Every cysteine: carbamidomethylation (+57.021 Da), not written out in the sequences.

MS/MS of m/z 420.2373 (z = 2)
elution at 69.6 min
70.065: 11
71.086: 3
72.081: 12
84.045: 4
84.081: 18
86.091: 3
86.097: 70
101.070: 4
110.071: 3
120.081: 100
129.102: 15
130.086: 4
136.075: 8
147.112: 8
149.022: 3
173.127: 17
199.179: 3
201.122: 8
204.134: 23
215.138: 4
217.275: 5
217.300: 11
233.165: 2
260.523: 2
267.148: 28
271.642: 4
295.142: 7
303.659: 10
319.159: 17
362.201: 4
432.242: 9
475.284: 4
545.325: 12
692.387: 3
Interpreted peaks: 147.112 is y1; 204.134 is y2; 319.159 is y3; 432.242 is y4; 545.325 is y5; 692.387 is y6; 295.142 is b2; 129.102 is y1-H2O; 130.086 is y1-NH3; 267.148 is a2; 84.081 is imm. K-NH3; 86.097 is imm. L/I; 120.081 is imm. F
Rank 1: FFILDGK (prob. 0.99)
Formula: C42H62N8O10; Theoretical neutral mass: 838.4589 Da; Precursor mass error: +1.4 ppm; Share of listed intensity explained: 72%; Cleavages seen: 6 of 6; From protein: Glutathione biosynthesis bifunctional protein GshAB (gshAB, Q8DW15); Location: 575-581; Organism: Streptococcus mutans; Stretches of unproven order: none

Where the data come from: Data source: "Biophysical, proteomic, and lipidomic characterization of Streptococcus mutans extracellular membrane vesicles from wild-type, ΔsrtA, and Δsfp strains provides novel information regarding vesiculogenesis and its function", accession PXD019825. Derived from Streptococcus mutans serotype C. Recorded for this sample: material: cytoplasmic membrane; medium: Terleckyj defined medium; genotype: wild type. The peptides come from proteins digested with trypsin. Analysis was carried out on Q Exactive HF.